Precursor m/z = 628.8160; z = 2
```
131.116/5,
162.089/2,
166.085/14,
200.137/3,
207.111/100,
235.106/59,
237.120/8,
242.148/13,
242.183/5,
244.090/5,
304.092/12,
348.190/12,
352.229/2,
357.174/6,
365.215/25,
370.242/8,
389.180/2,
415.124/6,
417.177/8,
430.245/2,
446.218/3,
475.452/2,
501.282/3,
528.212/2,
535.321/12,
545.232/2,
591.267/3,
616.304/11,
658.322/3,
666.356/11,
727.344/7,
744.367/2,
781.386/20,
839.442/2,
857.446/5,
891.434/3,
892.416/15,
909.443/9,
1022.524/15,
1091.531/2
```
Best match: SFLQDMGLKAF
Conf.: almost certain
PTMs: none
Elemental formula: C58H89N13O16S
Calculated mass: 1255.6271 Da
Precursor error: -7.7 ppm
Explained intensity: 86%
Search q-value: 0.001
Precursor neutral mass: 1255.617 Da
Order not fixed by the main ion series: S1-F2, G7-L8
Fragment annotation: 207.11 is a2, 235.11 is b2, 365.22 is y3, 781.39 is y7, 1022.52 is y9, 892.42 is b8, 166.09 is y1, 242.15 is int. LQ, 535.32 is y5, 348.19 is b3, 304.09 is int. DMG, 666.36 is y6, 909.44 is y8, 417.18 is int. DMGL, 237.12 is y2, 370.24 is int. GLKA, 357.17 is int. LQD, 244.09 is int. QD, 242.18 is int. LK, 200.14 is int. KA, 591.27 is b5, 891.43 is y8-H2O, 446.22 is y8-H2O²⁺, 430.25 is int. MGLK

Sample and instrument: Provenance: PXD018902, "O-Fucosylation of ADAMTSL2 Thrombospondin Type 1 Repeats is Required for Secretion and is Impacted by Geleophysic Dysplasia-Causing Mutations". The sample was sourced from Mus musculus. Peptides were produced with chymotrypsin as the protease. For these measurements the instrument was Q Exactive and fragmentation was done by HCD.